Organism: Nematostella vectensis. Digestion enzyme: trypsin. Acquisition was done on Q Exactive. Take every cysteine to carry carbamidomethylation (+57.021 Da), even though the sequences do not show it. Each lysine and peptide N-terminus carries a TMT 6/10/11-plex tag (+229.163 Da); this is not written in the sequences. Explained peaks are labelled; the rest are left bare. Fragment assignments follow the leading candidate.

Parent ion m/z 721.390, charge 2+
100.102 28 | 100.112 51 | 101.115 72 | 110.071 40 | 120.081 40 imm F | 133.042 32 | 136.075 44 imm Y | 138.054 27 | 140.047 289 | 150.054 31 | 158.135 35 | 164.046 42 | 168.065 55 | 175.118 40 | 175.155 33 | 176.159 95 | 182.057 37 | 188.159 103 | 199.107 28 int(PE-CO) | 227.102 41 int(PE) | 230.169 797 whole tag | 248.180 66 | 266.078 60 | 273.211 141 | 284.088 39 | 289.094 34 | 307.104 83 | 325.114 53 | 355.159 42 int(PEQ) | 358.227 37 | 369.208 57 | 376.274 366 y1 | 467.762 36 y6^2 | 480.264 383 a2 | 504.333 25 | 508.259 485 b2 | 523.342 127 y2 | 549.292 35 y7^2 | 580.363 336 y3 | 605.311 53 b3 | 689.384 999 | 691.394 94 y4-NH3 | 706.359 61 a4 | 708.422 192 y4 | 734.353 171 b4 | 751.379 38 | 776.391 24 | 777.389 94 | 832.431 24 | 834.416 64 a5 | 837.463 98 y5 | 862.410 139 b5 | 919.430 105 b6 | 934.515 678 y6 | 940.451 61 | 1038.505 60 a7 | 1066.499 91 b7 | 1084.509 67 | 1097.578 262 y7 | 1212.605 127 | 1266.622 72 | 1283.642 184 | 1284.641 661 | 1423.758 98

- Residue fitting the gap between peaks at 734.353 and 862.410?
  The peaks are 128.057 apart, matching glutamine (Q) with residue mass 128.059.

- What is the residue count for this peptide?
  8 amino acid residues.

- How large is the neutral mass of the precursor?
  In daltons, 1440.765, from (m/z − 1.00728) × 2.

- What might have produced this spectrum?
  #1 DYPEQGFK (confidence 0.99)